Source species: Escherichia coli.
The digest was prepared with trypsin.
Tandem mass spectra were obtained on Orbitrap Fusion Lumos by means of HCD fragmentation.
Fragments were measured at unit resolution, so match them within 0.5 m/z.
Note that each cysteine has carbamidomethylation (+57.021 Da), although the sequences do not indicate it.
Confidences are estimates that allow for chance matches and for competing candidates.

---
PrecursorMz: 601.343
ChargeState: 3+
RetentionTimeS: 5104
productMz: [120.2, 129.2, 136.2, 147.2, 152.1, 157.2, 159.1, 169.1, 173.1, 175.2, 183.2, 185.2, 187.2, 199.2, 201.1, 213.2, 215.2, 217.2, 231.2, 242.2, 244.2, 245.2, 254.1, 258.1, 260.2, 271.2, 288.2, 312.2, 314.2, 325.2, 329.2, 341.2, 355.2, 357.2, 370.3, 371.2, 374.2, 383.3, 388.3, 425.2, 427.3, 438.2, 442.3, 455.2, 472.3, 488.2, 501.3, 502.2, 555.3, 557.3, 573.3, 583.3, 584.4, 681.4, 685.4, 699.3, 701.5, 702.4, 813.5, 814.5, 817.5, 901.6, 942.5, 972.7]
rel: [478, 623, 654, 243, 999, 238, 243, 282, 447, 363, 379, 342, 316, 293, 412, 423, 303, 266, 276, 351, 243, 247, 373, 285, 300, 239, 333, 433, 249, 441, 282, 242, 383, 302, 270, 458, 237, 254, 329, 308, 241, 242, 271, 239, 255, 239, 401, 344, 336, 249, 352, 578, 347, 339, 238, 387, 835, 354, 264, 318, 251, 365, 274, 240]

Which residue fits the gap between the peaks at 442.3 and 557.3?
They sit 115.0 apart, and that matches aspartate (D) (residue mass 115.0).

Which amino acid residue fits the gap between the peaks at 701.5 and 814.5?
That is a gap of 113.0, so it matches leucine or isoleucine (L/I) (residue mass 113.1).

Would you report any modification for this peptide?
No, nothing to report.

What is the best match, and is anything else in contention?
- QSLIDAAMASISLIQLK (99%)

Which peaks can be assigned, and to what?
701.5 y6
129.2 y1-H2O
501.3 y4
699.3 b7
901.6 y8
702.4 y6 isotope
242.2 y2-H2O
388.3 y3
814.5 y7
260.2 y2
199.2 b2-NH3
329.2 b3
442.3 b4
370.3 y3-H2O
557.3 b5
147.2 y1
972.7 y9

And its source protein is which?
Prophage tail fiber assembly protein homolog TfaE (tfaE, P09153), residues 140 to 156.

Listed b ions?
b3, b4, b5 and b7.

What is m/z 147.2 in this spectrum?
Identity of m/z 147.2: y1 - the last residue (K), charge 1+.